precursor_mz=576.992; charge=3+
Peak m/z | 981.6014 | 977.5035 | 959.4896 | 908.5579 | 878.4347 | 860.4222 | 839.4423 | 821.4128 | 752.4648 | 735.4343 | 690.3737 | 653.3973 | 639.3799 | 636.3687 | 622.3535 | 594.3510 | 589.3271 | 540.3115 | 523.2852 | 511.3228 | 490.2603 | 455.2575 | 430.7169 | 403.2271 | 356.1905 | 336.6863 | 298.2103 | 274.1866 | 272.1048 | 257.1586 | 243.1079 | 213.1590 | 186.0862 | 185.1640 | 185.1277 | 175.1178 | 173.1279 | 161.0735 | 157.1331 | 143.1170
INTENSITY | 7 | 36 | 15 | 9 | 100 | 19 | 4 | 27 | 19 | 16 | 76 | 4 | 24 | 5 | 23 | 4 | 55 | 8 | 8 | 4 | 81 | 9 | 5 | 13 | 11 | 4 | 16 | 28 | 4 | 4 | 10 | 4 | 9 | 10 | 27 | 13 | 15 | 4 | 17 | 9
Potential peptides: {"IALVNAGIVGMTVSEVR": "99%"}
PTMs: none | Elemental formula: C75H133N21O23S | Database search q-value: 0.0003 | Measured neutral mass: 1727.954 Da
Fragment assignments:
* 175.1178 = y1
* 274.1866 = y2
* 403.2271 = y3
* 490.2603 = y4
* 589.3271 = y5
* 690.3737 = y6
* 821.4128 = y7
* 878.4347 = y8
* 977.5035 = y9
* 185.1277 = b2
* 298.2103 = b3
* 511.3228 = b5
* 639.3799 = b7
* 752.4648 = b8
* 908.5579 = b10
* 257.1586 = y2-NH3
* 336.6863 = y6-H2O^2
* 860.4222 = y8-H2O
* 430.7169 = y8-H2O^2
* 959.4896 = y9-H2O
* 622.3535 = b7-NH3
* 735.4343 = b8-NH3
* 157.1331 = a2
* 185.1640 = internal-LV-CO
* 186.0862 = internal-NA
* 213.1590 = internal-LV
* 243.1079 = internal-NAG
* 356.1905 = internal-NAGI

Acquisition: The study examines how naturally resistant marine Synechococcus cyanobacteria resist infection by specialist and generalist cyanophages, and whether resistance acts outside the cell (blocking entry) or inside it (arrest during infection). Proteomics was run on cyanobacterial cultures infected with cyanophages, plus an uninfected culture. Experimental condition: organism: Synechococcus; treatment: cyanophage infection. Proteolysis was carried out with trypsin. The instrument was Q Exactive, and the fragmentation method was HCD.